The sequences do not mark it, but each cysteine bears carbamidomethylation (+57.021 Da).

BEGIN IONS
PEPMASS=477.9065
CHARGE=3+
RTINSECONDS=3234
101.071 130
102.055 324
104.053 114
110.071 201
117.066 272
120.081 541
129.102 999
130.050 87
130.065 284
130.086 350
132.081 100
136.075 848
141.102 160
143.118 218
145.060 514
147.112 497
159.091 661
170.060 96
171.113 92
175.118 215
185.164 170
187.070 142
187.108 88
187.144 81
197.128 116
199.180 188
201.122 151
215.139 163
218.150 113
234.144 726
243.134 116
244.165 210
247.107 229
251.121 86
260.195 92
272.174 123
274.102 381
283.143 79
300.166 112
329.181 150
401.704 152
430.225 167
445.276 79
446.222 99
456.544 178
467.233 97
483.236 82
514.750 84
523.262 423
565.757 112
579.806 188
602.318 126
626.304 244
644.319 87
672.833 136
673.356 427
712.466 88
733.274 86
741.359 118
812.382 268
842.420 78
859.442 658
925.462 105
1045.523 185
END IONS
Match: SGELWWARPDSK (0.99)
Monoisotopic mass: 1430.6943 Da
Precursor error: +2.4 ppm
Bond coverage: 10 of 11
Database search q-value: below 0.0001
Observed mass: 1430.698 Da
Peak assignments:
mz,ion
129.102,y(1)-H2O+
234.144,y(2)+
159.091,W immonium
859.442,y(7)+
145.060,b(2)+
147.112,y(1)+
673.356,y(6)+
523.262,y(8)++
274.102,b(3)+
130.086,y(1)-NH3+
102.055,E immonium
117.066,a(2)+
812.382,b(7)-H2O+
579.806,y(9)++
1045.523,y(8)+
430.225,y(7)++
215.139,internal EL-CO
187.070,internal GE
672.833,y(11)++
602.318,y(5)+
243.134,internal EL
446.222,y(4)+
644.319,y(10)++
514.750,y(8)-NH3++
842.420,y(7)-NH3+

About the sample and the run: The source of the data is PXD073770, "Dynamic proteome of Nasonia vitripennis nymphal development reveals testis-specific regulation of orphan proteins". The biological material was derived from Nasonia vitripennis. The protein sample was treated with trypsin for digestion. Measured on Q Exactive HF.